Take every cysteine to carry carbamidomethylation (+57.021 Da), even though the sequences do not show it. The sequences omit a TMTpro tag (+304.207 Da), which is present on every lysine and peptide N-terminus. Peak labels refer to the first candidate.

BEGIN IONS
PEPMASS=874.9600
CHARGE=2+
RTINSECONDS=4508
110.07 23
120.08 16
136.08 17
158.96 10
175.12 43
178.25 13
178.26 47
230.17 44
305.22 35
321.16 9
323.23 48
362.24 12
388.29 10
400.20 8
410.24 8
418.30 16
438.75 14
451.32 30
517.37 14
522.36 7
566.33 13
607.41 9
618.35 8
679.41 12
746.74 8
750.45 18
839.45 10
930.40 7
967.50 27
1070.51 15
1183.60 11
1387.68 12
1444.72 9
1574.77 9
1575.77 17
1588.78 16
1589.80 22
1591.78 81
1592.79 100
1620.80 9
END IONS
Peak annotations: imm. F = 120.08; imm. Y = 136.08; y1 = 175.12; whole tag = 305.22; y2-NH3 = 321.16; b1 = 362.24; b3 = 566.33; b4 = 679.41; b5 = 750.45; y7 = 839.45; b7 = 967.50; y9 = 1070.51; y10 = 1183.60; y12 = 1387.68
Leading candidate: GGFLACGPLYAYR (prob. 99%)
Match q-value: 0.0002
Protein: Integrin alpha-1 (Itga1, Q3V3R4)
Protein positions: 125-137
Residues the ladder does not order: G2-F3, P8-Y12

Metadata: The sample under study is from Mus musculus. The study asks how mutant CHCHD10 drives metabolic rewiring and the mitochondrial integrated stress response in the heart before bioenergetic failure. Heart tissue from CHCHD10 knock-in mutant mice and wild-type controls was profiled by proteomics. Experimental condition: material: heart. The proteins had been digested by trypsin. MS/MS on Orbitrap Fusion Lumos, fragmentation by HCD.